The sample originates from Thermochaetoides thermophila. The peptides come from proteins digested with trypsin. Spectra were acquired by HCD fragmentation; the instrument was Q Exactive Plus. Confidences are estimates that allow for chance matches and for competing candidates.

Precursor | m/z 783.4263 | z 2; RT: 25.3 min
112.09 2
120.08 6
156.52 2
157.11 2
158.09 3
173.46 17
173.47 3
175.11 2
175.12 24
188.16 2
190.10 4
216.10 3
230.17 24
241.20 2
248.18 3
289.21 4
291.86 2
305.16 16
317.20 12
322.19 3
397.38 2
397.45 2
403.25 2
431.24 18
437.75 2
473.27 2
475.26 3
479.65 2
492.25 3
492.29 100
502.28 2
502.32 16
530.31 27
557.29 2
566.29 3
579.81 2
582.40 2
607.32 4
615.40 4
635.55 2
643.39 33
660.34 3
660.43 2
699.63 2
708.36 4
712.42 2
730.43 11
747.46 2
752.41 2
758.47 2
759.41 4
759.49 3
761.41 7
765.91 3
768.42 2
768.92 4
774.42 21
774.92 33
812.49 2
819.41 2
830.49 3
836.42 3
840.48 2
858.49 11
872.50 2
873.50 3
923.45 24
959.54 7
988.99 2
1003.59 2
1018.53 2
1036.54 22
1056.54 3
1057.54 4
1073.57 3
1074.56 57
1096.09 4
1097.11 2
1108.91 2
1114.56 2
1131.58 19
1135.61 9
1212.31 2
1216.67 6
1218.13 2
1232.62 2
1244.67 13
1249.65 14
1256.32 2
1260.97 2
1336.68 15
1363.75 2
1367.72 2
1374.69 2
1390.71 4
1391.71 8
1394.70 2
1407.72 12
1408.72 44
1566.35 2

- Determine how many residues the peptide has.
  Residue count: 12.

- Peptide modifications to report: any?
  Yes. Modification(s): a TMT 6/10/11-plex tag on the N-terminus.

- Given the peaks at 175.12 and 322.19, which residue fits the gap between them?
  Here the gap is 147.07, a match for phenylalanine (F) with its residue mass of 147.07.

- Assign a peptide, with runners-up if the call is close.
  [TMT6plex]-SNVLSQTDGLFR
Assignment confidence: 99%
Also possible: none

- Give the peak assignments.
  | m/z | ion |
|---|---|
| 112.09 | imm(R-NH3) |
| 120.08 | imm(F) |
| 157.11 | y1-H2O |
| 158.09 | y1-NH3 |
| 175.12 | y1 |
| 216.10 | internal SQ |
| 230.17 | tag ion |
| 289.21 | a1 |
| 305.16 | y2-NH3 |
| 317.20 | b1 |
| 322.19 | y2 |
| 403.25 | a2 |
| 431.24 | b2 |
| 475.26 | y4-NH3 |
| 492.29 | y4 |
| 502.32 | a3 |
| 530.31 | b3 |
| 607.32 | y5 |
| 615.40 | a4 |
| 643.39 | b4 |
| 708.36 | y6 |
| 712.42 | b5-H2O |
| 730.43 | b5 |
| 774.42 | precursor-H2O^2 |
| 774.92 | precursor-NH3^2 |
| 819.41 | y7-NH3 |
| 830.49 | a6 |
| 836.42 | y7 |
| 840.48 | b6-H2O |
| 858.49 | b6 |
| 923.45 | y8 |
| 959.54 | b7 |
| 1018.53 | y9-H2O |
| 1036.54 | y9 |
| 1056.54 | b8-H2O |
| 1057.54 | b8-NH3 |
| 1074.56 | b8 |
| 1114.56 | b9-NH3 |
| 1131.58 | b9 |
| 1135.61 | y10 |
| 1216.67 | a10 |
| 1232.62 | y11-NH3 |
| 1244.67 | b10 |
| 1249.65 | y11 |